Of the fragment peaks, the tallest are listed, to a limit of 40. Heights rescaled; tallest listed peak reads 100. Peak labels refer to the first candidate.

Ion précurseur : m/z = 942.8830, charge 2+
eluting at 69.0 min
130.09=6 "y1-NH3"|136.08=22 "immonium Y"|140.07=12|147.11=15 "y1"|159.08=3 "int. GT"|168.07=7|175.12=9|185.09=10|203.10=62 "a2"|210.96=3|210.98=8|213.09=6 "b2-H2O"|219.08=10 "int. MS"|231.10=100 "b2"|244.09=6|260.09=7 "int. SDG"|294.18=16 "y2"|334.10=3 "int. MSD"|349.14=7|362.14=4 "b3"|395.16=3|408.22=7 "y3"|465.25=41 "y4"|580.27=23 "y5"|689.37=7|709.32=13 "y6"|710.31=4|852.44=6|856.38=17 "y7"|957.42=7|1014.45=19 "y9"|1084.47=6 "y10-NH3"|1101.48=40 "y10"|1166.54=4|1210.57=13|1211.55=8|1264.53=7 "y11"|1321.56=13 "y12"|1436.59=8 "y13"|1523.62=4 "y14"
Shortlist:
* TEMSDGYSGTFEDGNFK (firm)
Monoisotopic mass: 1883.7520 Da | Error: -0.3 ppm | Share of listed intensity explained: 80% | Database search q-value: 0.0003 | Order not fixed by the main ion series: T1-E2, G9-T10

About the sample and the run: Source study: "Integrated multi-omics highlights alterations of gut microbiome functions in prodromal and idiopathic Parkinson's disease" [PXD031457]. Digestion of the proteins employed trypsin. Tandem mass spectra were obtained on Q Exactive HF.